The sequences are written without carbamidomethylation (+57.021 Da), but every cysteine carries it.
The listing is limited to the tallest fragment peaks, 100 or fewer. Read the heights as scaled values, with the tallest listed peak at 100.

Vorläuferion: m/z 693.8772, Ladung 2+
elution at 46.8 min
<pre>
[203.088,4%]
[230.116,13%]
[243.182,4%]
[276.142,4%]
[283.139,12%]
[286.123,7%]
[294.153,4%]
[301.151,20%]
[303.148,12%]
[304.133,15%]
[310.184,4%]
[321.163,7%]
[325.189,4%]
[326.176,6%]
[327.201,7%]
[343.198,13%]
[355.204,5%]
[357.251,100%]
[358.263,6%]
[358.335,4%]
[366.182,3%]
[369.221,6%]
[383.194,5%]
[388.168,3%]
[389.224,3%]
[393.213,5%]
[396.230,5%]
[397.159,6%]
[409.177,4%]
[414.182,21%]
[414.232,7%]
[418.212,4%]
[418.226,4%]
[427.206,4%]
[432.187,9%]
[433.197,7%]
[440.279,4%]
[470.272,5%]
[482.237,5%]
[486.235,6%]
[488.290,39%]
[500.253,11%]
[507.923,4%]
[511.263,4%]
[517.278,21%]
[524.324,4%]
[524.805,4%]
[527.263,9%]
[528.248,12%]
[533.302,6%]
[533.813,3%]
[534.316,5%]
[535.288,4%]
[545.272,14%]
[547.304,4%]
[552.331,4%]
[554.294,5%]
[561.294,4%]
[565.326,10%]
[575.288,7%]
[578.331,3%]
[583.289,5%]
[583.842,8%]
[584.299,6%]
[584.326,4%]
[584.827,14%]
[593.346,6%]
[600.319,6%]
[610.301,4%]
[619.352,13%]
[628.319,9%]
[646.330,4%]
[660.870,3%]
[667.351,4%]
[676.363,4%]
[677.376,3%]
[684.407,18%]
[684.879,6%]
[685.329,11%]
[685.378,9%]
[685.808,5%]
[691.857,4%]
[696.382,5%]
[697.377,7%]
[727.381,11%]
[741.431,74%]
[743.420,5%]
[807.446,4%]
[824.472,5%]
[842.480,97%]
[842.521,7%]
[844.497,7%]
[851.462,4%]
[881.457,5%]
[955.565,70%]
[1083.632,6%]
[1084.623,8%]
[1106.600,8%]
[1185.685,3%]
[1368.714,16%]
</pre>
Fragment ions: {"203.09": "b2+", "230.12": "internal TQ", "276.14": "a3+", "283.14": "internal ATQ-H2O", "286.12": "b3-H2O+", "301.15": "internal ATQ", "304.13": "b3+", "325.19": "internal TQL-H2O", "343.20": "internal TQL", "357.25": "y3+", "414.18": "b4-H2O+", "414.23": "internal ATQL", "432.19": "b4+", "488.29": "y4+", "517.28": "a5+", "527.26": "b5-H2O+", "528.25": "b5-NH3+", "533.30": "y10-H2O++", "545.27": "b5+", "583.84": "y11-H2O++", "584.33": "y11-NH3++", "619.35": "y12-H2O++", "628.32": "b6-H2O+", "646.33": "b6+", "684.41": "y6+", "684.88": "parent-H2O++", "685.33": "b7-H2O+", "685.38": "parent-NH3++", "741.43": "y7+", "824.47": "y8-H2O+", "842.48": "y8+", "881.46": "b9-H2O+", "955.57": "y9+", "1083.63": "y10+"}
Candidate sequences:
1. MATQLTGPVMPIK	confident, 99%
Modifications: none
Mass error: -0.9 ppm
Intensity explained: 65%

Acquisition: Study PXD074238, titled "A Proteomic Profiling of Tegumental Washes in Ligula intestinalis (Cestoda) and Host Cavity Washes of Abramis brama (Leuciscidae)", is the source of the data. The sample: extract: PBS wash with protease inhibitors. The proteins had been digested by trypsin. Run on timsTOF Pro.